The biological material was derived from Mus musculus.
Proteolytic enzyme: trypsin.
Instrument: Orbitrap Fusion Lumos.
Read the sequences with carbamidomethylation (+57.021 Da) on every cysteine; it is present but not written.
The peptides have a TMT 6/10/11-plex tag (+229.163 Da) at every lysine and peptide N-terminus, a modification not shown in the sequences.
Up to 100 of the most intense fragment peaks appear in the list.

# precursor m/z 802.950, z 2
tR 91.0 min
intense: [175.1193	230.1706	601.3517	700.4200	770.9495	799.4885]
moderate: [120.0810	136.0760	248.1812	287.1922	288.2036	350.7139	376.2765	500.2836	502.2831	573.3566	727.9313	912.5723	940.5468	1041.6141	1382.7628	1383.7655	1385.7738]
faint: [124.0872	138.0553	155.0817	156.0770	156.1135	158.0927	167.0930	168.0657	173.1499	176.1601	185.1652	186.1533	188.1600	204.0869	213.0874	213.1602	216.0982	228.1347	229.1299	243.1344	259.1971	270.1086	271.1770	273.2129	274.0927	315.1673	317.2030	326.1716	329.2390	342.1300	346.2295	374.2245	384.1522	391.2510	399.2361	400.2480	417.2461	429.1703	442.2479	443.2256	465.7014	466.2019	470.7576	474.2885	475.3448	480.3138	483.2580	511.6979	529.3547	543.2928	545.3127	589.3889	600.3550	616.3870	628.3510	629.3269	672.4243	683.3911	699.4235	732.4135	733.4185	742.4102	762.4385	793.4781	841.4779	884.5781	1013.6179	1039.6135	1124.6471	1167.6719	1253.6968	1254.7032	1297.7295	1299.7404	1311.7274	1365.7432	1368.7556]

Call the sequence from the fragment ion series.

For the precursor at m/z 802.950 in charge state 2+, the neutral mass is 1603.885 Da.

y ions: C-terminus first, starting mass water plus a proton (19.018):
y1 175.1193: +156.1015 = R
y2 288.2036: +113.0843 = L/I
y3 417.2461: +129.0425 = E
Going from the last y ion to the whole peptide (MH+): 1187.65 = unidentified residues

Take a proton (1.007) as the start and read the b series from the N-terminus:
b1 287.1922: +286.1849 = G with the terminal +229.16
b2 374.2245: +87.0323 = S
b3 502.2831: +128.0586 = Q
b4 601.3517: +99.0686 = V
b5 700.4200: +99.0683 = V
b6 799.4885: +99.0685 = V
b7 912.5723: +113.0838 = L/I
b8 1041.6141: +129.0418 = E

b 1041.6141 plus y 417.2461 differs from the neutral mass plus two protons by 147.04 = M(+15.99)

The spectrum matches GSQVVVIEM[Oxidation]ELR, whose calculated mass is 1603.881 Da. Note that the steps do not separate L from I.

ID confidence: very high
Annotated peaks: 158.0927 (y1-NH3), 175.1193 (y1), 230.1706 (cleaved tag), 259.1971 (a1), 271.1770 (y2-NH3), 287.1922 (b1), 288.2036 (y2), 315.1673 (internal-SQV), 346.2295 (a2), 374.2245 (b2), 399.2361 (y3-H2O), 417.2461 (y3), 474.2885 (a3), 500.2836 (y4-CH4SO), 502.2831 (b3), 573.3566 (a4), 601.3517 (b4), 629.3269 (y5-CH4SO), 672.4243 (a5), 683.3911 (b5-NH3), 700.4200 (b5), 742.4102 (y6-CH4SO), 770.9495 (parent-CH4SO++), 799.4885 (b6), 841.4779 (y7-CH4SO), 884.5781 (a7), 912.5723 (b7), 940.5468 (y8-CH4SO), 1013.6179 (a8), 1039.6135 (y9-CH4SO), 1041.6141 (b8), 1124.6471 (b9-CH4SO), 1167.6719 (y10-CH4SO), 1253.6968 (b10-CH4SO), 1254.7032 (y11-CH4SO)